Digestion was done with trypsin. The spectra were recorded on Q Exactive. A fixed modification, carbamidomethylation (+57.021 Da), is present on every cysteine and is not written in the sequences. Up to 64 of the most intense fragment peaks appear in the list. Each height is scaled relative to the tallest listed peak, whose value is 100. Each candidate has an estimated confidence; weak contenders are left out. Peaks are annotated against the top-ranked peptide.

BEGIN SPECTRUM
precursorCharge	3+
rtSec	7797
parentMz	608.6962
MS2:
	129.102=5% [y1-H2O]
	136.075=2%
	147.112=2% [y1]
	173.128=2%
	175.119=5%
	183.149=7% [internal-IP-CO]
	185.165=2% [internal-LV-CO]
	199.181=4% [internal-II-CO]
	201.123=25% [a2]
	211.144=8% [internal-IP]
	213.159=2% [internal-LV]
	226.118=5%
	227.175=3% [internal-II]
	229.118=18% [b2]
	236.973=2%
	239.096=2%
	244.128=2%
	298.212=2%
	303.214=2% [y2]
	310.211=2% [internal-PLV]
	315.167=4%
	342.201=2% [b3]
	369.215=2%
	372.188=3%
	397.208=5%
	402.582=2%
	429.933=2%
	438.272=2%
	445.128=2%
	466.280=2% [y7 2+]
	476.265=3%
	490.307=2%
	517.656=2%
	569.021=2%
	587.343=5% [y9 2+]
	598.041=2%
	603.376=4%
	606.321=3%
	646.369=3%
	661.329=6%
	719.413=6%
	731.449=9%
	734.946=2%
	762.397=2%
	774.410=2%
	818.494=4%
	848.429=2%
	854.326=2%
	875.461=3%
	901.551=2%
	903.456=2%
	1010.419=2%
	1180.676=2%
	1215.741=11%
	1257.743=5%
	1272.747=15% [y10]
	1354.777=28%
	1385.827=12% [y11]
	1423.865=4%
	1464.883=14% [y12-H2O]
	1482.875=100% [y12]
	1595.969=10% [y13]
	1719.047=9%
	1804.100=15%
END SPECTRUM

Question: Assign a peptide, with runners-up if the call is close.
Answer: DIIPLVLEFLRPDRK (99%)
Another precursor seems to contribute: RFDEILEASDGIMVAR, 3+, precursor 607.98. Ions: y1 175.119, y4 476.265, y6 646.369, b5 661.329, b6 774.410, y8 848.429, b7 903.456